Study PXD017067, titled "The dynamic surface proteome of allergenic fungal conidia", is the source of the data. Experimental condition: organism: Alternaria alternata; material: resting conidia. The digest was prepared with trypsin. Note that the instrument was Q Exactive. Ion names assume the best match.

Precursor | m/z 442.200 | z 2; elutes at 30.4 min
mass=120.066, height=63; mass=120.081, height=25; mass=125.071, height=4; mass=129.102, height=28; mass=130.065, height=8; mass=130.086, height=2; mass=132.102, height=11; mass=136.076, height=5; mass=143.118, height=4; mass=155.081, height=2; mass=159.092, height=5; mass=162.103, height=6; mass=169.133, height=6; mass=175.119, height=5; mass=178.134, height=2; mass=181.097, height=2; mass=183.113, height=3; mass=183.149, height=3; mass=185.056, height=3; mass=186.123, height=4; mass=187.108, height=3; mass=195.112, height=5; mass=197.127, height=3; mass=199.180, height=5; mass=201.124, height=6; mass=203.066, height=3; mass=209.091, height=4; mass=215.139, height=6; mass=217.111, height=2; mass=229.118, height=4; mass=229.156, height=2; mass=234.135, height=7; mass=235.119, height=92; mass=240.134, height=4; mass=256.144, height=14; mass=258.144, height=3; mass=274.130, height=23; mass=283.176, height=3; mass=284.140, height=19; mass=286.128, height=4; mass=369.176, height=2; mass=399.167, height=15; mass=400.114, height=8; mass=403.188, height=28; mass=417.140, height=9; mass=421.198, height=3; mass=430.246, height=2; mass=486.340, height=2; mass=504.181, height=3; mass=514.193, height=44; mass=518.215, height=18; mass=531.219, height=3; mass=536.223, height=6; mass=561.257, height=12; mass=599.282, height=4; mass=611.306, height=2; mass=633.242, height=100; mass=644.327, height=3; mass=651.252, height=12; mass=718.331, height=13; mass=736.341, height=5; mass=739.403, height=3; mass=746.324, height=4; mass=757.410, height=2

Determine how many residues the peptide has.
Residues: 7.

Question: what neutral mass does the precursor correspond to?
882.385 Da [(m/z − 1.00728) × 2].

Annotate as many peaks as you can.
120.066 (y1) | 235.119 (b2) | 421.198 (b3) | 536.223 (b4) | 651.252 (b5) | 215.139 (y2-H2O) | 217.111 (b2-H2O) | 403.188 (b3-H2O) | 518.215 (b4-H2O) | 633.242 (b5-H2O) | 201.124 (int(DI-CO)) | 229.118 (int(DI)) | 256.144 (int(PW-CO)) | 284.140 (int(PW)) | 399.167 (int(PWD)) | 417.140 (int(WDD)) | 514.193 (int(PWDD)) | 159.092 (imm W)

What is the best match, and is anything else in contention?
1. HPWDDIT, probability 98%